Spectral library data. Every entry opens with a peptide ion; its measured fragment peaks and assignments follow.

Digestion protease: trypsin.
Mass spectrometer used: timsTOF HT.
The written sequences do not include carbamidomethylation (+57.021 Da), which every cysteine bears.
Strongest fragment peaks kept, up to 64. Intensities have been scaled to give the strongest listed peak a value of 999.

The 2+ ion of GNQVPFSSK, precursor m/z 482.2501
* (283.098,21)
* (283.106,27) b3-NH3+
* (300.128,47) b3+
* (321.178,62) y3+
* (332.160,16) PFS internal
* (336.164,10)
* (337.151,105)
* (354.178,41)
* (382.174,25) b4-NH3+
* (387.715,12) y7-H2O++
* (388.210,11) y7-NH3++
* (399.201,26) b4+
* (401.182,20)
* (419.190,27) PFSS internal
* (436.219,15)
* (468.244,53) y4+
* (547.287,39) y5-H2O+
* (565.299,999) y5+
* (646.350,15) y6-H2O+
* (662.375,13)
* (664.365,254) y6+
* (674.348,17)
* (774.416,16) y7-H2O+
* (775.401,80) y7-NH3+
* (792.403,13)
* (792.428,105) y7+
* (873.415,16)
* (900.410,18)
* (901.440,48)
* (928.449,34)
* (946.452,18)
Certainty: confident, 99%

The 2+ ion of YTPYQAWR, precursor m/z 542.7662
* (233.131,10)
* (237.120,25)
* (237.126,12) a2+
* (265.120,12) b2+
* (389.183,13) PYQ internal
* (418.699,16)
* (432.237,50) y3+
* (460.221,11) PYQA internal
* (464.754,13)
* (560.296,177) y4+
* (707.334,13)
* (723.360,90) y5+
* (724.349,12)
* (802.389,11)
* (820.412,999) y6+
* (836.394,18)
* (921.446,11)
* (921.456,56) y7+
* (931.434,15)
* (1066.514,50)
* (1084.519,31) parent+
Certainty: confident, 99%

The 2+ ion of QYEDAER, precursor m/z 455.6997
* (247.107,128)
* (252.098,21)
* (269.127,35)
* (275.100,46) b2-NH3+
* (286.148,26) y2-H2O+
* (304.160,27) y2+
* (314.683,22)
* (375.200,360) y3+
* (386.188,21)
* (403.163,54) b3-H2O+
* (437.689,27)
* (438.183,39)
* (472.214,30) y4-H2O+
* (473.170,33)
* (473.197,25) y4-NH3+
* (490.226,492) y4+
* (491.221,23)
* (518.189,52) b4-H2O+
* (518.197,38)
* (529.277,35)
* (583.241,36)
* (583.250,49)
* (589.223,22) b5-H2O+
* (601.260,199) y5-H2O+
* (602.244,42) y5-NH3+
* (619.269,999) y5+
* (629.258,30)
* (630.248,32)
* (719.281,48)
* (736.282,24) b6+
* (746.310,28)
* (782.334,269) y6+
* (792.319,15)
* (892.380,981)
* (909.495,124)
Certainty: confident, 99%

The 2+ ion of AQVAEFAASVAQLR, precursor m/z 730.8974
* (244.131,117)
* (244.163,81)
* (288.207,91) y2+
* (299.171,383) b3+
* (401.225,139)
* (419.195,105) AEFA internal
* (428.213,128) QVAE internal
* (430.209,94)
* (441.247,77)
* (471.252,196)
* (487.298,269) y4+
* (499.254,398) b5+
* (503.251,81)
* (517.280,150)
* (532.242,120)
* (546.296,100) y10++
* (582.818,83)
* (586.371,193) y5+
* (589.296,77)
* (601.301,86)
* (628.303,136) b6-H2O+
* (646.317,188) b6+
* (646.329,120)
* (673.389,163)
* (673.401,920) y6+
* (701.392,147)
* (717.356,201) b7+
* (743.362,95)
* (744.419,157)
* (744.441,965) y7+
* (786.380,161)
* (815.471,999) y8+
* (815.482,589)
* (820.390,163)
* (871.495,85)
* (889.450,80)
* (914.466,117)
* (962.533,452)
* (962.540,664) y9+
* (1091.578,488) y10+
* (1162.620,356) y11+
* (1217.596,65)
* (1459.755,345)
Certainty: confident, 99%

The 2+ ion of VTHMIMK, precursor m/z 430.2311
* (269.106,256)
* (278.150,141) y2+
* (304.799,78)
* (308.201,110)
* (320.176,91) b3-H2O+
* (330.173,128) y5++
* (335.668,93)
* (338.182,260) b3+
* (351.211,77)
* (352.142,77) THM-H2O internal
* (359.236,80)
* (364.182,135)
* (370.152,168) THM internal
* (370.158,136)
* (373.711,77)
* (382.183,148)
* (441.234,102)
* (469.223,336) b4+
* (483.235,158) THMI internal
* (512.234,72)
* (522.282,264) y4+
* (554.312,97) a5+
* (558.374,105)
* (570.378,190)
* (582.303,150) b5+
* (614.275,79)
* (615.394,881)
* (659.341,364) y5+
* (742.380,88) y6-H2O+
* (746.433,999)
* (760.383,598) y6+
* (859.522,301)
Certainty: confident, 98%